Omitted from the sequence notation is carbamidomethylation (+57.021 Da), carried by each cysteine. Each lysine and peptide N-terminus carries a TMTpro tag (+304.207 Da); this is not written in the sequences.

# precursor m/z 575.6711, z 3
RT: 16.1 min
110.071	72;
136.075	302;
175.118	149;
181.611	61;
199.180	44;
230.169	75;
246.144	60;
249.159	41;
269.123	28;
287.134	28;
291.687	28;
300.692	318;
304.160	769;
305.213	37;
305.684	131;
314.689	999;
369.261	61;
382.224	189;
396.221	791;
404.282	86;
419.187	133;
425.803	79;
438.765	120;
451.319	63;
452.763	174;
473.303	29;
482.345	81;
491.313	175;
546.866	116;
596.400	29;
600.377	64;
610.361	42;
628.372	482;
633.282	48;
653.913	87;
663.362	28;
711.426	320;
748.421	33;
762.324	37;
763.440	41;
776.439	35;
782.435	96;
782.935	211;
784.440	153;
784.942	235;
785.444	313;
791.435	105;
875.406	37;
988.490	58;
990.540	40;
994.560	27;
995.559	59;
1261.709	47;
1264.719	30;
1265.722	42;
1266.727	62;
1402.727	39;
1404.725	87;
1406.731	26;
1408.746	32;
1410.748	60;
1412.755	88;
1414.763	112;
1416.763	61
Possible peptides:
1. KLIEVDDER | 0.99
Modified residues: only the fixed ones; Theoretical neutral mass: 1723.9965 Da; Backbone bonds with an ion: 8 of 8; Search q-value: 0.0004; Source protein: Small ribosomal subunit protein eS6 (RPS6, P62753); Specificity: one end was not made by the enzyme; Residues the ladder does not order: none
Ions assigned:
y1	175.118
y2-NH3	287.134
y2	304.160
cleaved tag	305.213
b1 2+	369.261
y3	419.187
b2 2+	425.803
b3 2+	482.345
b4 2+	546.866
b5 2+	596.400
y5	633.282
b6 2+	653.913
b7 2+	711.426
y6	762.324
y7	875.406
y8	988.490

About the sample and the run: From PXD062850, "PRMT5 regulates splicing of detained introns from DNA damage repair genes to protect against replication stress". The specimen is from Homo sapiens. Conditions of this sample: material: Merkel cell carcinoma cells. The proteins had been digested by trypsin. Instrument and fragmentation method: Orbitrap Eclipse, HCD.